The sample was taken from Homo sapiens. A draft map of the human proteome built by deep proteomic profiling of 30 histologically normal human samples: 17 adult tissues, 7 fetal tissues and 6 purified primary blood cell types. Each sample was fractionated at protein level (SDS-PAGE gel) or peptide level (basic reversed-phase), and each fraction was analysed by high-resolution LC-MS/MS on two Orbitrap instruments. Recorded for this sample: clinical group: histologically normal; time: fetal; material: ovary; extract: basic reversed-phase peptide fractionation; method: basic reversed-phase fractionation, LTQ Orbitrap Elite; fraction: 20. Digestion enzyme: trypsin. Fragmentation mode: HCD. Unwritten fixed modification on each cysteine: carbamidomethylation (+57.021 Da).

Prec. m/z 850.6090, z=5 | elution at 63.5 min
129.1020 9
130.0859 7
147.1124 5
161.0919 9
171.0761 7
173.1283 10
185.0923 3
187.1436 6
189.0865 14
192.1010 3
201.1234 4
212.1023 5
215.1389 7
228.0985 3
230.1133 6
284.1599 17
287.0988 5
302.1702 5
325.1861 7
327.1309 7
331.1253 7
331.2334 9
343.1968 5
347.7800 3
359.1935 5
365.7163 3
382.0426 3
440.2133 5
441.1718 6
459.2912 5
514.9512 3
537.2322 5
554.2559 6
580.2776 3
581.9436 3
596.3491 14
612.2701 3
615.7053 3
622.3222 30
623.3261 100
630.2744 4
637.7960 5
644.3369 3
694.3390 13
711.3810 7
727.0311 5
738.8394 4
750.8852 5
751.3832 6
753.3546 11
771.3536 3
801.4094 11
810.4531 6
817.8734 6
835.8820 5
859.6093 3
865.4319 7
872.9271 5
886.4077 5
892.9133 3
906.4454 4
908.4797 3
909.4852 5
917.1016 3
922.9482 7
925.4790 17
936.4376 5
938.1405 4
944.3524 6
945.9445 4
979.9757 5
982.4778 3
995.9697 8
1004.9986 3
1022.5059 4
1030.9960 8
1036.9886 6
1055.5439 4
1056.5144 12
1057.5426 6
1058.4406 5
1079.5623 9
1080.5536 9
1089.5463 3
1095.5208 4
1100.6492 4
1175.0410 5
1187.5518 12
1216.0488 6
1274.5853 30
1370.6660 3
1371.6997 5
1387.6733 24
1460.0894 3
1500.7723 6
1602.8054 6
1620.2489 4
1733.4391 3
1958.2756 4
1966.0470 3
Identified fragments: y1 147.1124, y3 331.2334, y4 459.2912, y5 596.3491, y6 711.3810, y7 810.4531, y8 925.4790, y9 1056.5144, y10 1187.5518, y11 1274.5853, y11++ 637.7960, y12 1387.6733, y12++ 694.3390, y13 1500.7723, y13++ 750.8852, y14++ 801.4094, y16++ 865.4319, y17++ 922.9482, y18++ 979.9757, b2 189.0865, b3 302.1702, b4 359.1935, b18++ 945.9445, b21++ 1095.5208, b27+++ 917.1016, y1-H2O 129.1020, y1-NH3 130.0859, y2-NH3 201.1234, y12-NH3 1370.6660, b2-H2O 171.0761, b3-H2O 284.1599, b20-H2O++ 1036.9886, a2 161.0919, int GAT-H2O 212.1023, int GAT 230.1133, int NDG 287.0988, int TND 331.1253, int VDK 343.1968, y13++ isotope 751.3832
Candidate sequences: {"TSLGPNGLDKMM(ox)VDKDGDVTVTNDGATILSMMDVDHQIAK": "weak, 50%", "TSLGPNGLDKM(ox)MVDKDGDVTVTNDGATILSMMDVDHQIAK": "weak, 50%"}
The doubt is over which residue is modified.
From protein: T-complex protein 1 subunit epsilon (CCT5, P48643) | Residues: 50-89 | Precursor neutral mass: 4248.009 Da